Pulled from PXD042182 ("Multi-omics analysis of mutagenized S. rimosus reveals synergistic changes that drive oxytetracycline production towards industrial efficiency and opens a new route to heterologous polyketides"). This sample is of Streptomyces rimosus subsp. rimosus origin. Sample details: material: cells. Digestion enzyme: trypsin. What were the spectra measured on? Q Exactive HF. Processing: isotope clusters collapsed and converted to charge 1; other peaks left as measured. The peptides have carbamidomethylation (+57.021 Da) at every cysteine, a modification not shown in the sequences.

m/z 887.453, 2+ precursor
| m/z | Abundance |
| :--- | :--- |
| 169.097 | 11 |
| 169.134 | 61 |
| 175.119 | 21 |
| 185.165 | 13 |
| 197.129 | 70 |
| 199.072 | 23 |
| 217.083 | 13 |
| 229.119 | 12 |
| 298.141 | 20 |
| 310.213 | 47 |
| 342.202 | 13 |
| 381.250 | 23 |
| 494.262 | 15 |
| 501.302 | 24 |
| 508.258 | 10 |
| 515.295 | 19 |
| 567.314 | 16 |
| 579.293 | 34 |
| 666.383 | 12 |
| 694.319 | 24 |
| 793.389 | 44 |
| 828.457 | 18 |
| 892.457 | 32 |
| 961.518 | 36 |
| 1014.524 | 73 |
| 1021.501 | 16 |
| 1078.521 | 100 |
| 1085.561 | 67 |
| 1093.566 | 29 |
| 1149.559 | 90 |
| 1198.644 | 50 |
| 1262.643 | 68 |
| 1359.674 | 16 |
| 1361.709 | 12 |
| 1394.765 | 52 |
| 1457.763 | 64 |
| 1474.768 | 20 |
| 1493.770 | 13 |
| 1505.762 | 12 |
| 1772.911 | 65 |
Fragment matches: 175.119 = y1 +R, 508.258 = y4 +SVM[Oxidation], 579.293 = y5 +A, 694.319 = y6 +D, 793.389 = y7 +V, 892.457 = y8 +V, 1021.501 = y9 +E, 1078.521 = y10 +G, 1149.559 = y11 +A, 1262.643 = y12 +L, 1361.709 = y13 +V, 217.083 = b2 +ES, 515.295 = y5-CH4SO, 828.457 = y8-CH4SO, 1014.524 = y10-CH4SO, 1085.561 = y11-CH4SO, 1198.644 = y12-CH4SO, 1394.765 = y14-CH4SO, 199.072 = b2-H2O, 298.141 = b3-H2O, 494.262 = b5-H2O, 310.213 = int. PVL, 381.250 = int. PVLA, 567.314 = int. PVLAGE
Top hit: ESVPVLAGEVVDASVM[Oxidation]R - very high
PTMs: oxidation on M16; Matched intensity: 65%; From protein: Isocitrate dehydrogenase [NADP] (icd2, A0ABY3ZAJ5); Location: 212-228; Observed mass: 1772.891 Da